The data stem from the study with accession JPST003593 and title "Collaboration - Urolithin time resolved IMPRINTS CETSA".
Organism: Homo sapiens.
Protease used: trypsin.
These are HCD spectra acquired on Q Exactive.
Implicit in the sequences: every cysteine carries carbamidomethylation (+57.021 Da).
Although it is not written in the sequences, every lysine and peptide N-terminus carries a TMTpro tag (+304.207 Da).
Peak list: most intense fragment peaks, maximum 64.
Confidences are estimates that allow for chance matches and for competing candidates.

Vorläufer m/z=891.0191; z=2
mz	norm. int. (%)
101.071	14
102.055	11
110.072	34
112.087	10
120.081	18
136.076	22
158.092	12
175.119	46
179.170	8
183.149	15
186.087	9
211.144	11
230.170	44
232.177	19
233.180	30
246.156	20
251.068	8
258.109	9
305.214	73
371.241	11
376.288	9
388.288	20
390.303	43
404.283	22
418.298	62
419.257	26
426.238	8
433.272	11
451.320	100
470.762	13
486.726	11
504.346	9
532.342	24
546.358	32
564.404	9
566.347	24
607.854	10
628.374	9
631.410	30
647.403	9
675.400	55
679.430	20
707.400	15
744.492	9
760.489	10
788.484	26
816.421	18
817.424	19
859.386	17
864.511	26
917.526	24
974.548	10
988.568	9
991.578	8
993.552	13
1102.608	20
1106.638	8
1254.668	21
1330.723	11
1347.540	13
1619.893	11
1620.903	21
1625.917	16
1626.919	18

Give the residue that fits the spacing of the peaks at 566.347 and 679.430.
Peak-to-peak difference 113.083; matches leucine or isoleucine (L/I), residue mass 113.084.

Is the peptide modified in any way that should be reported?
Modifications to report: none.

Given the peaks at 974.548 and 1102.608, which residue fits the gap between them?
That is a gap of 128.060, so it matches glutamine (Q) (residue mass 128.059).

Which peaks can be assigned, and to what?
y1 = 451.320, y2 = 566.347, y3 = 679.430, y5 = 864.511, y6 = 993.552, y7 = 1106.638, b1 = 418.298, b2 = 546.358, b3 = 675.400, b4 = 788.484, b5 = 917.526, b6 = 974.548, b7 = 1102.608, b9 = 1330.723, a1 = 390.303, a3 = 647.403, a4 = 760.489, Imm-Q = 101.071, Imm-E = 102.055, cleaved tag = 305.214

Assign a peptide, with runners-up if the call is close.
IQELEGQLDK
How sure: 99%

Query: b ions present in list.
b1, b2, b3, b4, b5, b6, b7 and b9.

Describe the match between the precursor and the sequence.
Calc. m/z 891.0187, error +0.5 ppm.

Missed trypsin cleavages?
There are none.

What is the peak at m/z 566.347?
Ion y2 is the peak at m/z 566.347: the last 2 residues (DK), charge 1+.